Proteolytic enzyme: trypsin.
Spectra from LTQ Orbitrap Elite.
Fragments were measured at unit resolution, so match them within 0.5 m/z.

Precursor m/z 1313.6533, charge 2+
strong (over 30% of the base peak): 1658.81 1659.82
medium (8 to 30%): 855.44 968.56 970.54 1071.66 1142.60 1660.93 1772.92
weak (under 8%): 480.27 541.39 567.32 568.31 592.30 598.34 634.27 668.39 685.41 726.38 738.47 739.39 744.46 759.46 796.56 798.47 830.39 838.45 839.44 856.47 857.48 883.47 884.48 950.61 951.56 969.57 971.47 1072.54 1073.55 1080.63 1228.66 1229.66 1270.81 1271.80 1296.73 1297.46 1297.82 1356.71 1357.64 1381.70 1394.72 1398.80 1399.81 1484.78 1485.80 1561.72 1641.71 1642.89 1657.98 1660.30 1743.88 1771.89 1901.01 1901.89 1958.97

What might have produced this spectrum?
AVIEQGQEIPYQQATSSGATSVSFK [confident, 99%]

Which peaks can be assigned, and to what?
y4 (480.27), y5 (567.32), y5 13C (568.31), b6 (598.34), y6 (668.39), b7 (726.38), b8-NH3 (838.45), b8 (855.44), b8 13C (856.47), y9 (883.47), y9 13C (884.48), b9-H2O (950.61), b9 (968.56), b9 13C (969.57), y10 (970.54), y10 13C (971.47), y11 (1071.66), y11 13C (1072.54), y12 (1142.60), b11 (1228.66), b11 13C (1229.66), b12 (1356.71), b13 (1484.78), y16-NH3 (1641.71), y16-NH3 13C (1642.89), y16 (1658.81), y16 13C (1659.82), b16 (1743.88), y17 (1771.89), y18 (1901.01), y18 13C (1901.89), b19 (1958.97)

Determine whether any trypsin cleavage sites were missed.
Zero.